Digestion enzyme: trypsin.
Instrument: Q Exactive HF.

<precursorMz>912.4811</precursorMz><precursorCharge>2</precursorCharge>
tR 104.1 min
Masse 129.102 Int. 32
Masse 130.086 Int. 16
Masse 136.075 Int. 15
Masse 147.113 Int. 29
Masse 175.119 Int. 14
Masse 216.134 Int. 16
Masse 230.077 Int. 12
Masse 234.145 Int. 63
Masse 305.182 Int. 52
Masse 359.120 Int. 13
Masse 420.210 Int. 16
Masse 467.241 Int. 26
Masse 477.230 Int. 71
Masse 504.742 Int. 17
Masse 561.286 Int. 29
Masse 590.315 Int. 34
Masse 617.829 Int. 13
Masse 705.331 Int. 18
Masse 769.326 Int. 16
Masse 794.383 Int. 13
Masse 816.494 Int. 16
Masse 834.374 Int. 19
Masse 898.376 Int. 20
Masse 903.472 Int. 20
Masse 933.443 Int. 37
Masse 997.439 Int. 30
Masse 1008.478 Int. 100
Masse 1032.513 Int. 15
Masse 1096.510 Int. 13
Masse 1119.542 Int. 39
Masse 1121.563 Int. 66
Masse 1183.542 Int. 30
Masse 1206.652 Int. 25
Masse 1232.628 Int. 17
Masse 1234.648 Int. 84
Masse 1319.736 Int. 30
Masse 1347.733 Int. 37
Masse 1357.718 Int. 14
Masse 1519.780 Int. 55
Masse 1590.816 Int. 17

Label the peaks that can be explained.
147.113: y1 +K; 234.145: y2 +S; 305.182: y3 +A; 420.210: y4 +D; 477.230: y5 +G; 590.315: y6 +I; 1357.718: y13; 467.241: b3 +YFR; 794.383: b6 +PTE; 1008.478: b8 +VD; 504.742: b8²⁺; 1121.563: b9 +L; 561.286: b9²⁺; 1234.648: b10 +L; 617.829: b10²⁺; 1347.733: b11 +I; 1519.780: b13 +GD; 1590.816: b14 +A; 129.102: y1-H2O; 130.086: y1-NH3; 216.134: y2-H2O; 1206.652: a10; 1319.736: a11; 903.472: precursor-H2O²⁺; 136.075: Imm-Y

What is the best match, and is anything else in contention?
YFRPTEVDLLIGDASK (99%)
Another precursor seems to contribute: GINDELSVVEGM[+15.9949]QFDR, charge 2, m/z 912.93; its peaks: 175.119: y1; 769.326: y6; 898.376: y7; 997.439: y8; 1096.510: y9; 1183.542: y10